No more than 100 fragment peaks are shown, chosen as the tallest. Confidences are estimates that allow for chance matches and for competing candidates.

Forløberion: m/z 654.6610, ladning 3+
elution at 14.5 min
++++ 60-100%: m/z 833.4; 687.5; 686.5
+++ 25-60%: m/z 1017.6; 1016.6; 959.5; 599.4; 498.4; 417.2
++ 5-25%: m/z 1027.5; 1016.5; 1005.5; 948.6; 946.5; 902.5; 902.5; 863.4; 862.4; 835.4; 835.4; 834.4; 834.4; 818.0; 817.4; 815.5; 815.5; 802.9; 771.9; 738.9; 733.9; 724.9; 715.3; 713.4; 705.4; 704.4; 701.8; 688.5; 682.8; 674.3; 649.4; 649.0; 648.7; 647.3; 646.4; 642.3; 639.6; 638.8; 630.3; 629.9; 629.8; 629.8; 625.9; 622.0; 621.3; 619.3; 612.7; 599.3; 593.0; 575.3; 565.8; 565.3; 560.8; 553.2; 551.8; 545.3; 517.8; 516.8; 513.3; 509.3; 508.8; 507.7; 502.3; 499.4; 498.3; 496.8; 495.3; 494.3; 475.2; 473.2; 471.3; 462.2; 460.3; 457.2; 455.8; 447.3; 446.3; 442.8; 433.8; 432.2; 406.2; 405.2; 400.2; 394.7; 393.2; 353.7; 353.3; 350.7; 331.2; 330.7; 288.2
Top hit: AK[Carboxymethyl]GSGGTSELGGSESTPLLR
Est. probability: 0.65
Not ruled out: something else (0.35)
Measured neutral mass: 1960.961 Da
Peaks accounted for: b9 at 833.4 | y6 at 686.5 | y4 at 498.4 | y5 at 599.4 | b9²⁺ at 417.2 | y9 at 959.5 | y10 at 1016.6 | b11²⁺ at 502.3 | p-H2O³⁺ at 649.0 | y8 at 902.5 | y7 at 815.5 | y11²⁺ or b13-H2O²⁺ at 565.3 | y4 iso1 at 499.4 | y12²⁺ or b14-H2O²⁺ at 629.8 | b10 at 946.5 | b9 iso1 at 834.4 | b14²⁺ at 638.8 | y2 at 288.2 | b8 at 704.4

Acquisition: The biological material was derived from Saccharomyces cerevisiae. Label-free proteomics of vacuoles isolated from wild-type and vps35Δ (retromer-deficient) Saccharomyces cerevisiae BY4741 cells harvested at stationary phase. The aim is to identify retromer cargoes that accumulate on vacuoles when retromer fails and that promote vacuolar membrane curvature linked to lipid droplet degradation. Sample conditions: strain: BY4741; material: isolated vacuoles; genotype: vps35 deletion; time: stationary phase. Digestion protease: trypsin. Low-resolution MS/MS; allow 0.5 m/z on fragment masses.